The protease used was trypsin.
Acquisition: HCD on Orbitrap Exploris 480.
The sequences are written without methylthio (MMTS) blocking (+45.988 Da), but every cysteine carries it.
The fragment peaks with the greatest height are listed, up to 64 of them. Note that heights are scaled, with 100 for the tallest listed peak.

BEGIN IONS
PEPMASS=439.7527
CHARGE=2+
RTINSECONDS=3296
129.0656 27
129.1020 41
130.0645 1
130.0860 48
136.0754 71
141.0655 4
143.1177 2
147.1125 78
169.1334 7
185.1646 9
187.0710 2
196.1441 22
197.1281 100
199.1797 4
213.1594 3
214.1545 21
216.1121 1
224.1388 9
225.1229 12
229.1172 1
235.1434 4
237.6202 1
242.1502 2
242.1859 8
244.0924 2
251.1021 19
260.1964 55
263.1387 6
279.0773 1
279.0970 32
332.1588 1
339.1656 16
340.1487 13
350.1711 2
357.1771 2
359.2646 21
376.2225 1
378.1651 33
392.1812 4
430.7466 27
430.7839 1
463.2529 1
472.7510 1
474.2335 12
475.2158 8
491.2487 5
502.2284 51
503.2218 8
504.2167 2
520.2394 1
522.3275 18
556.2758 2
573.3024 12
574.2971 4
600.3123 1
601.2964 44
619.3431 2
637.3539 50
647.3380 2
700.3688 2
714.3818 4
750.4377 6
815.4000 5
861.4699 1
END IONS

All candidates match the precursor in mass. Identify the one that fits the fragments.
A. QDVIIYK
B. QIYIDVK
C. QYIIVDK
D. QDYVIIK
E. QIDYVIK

E, QIDYVIK. b and y ions with a match: 3 for A, 4 for B, 2 for C, 4 for D and 9 for E.

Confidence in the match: high
Fragment matches: y1 147.1125; y2 260.1964; y3 359.2646; y4 522.3275; y5 637.3539; y6 750.4377; b2 242.1502; b3 357.1771; b4 520.2394; y1-18 129.1020; y1-17 130.0860; y2-18 242.1859; y5-18 619.3431; b2-18 224.1388; b2-17 225.1229; b3-18 339.1656; b3-17 340.1487; b4-18 502.2284; b5-18 601.2964; b6-18 714.3818; a2 214.1545; prec-18^2+ 430.7466; internal-VI-28 185.1646; internal-VI 213.1594; internal-ID 229.1172; internal-YV-28 235.1434; internal-DY-28 251.1021; internal-YV 263.1387; internal-DY 279.0970; internal-YVI 376.2225; internal-DYV 378.1651; internal-IDY 392.1812; internal-IDYV 491.2487; imm Y 136.0754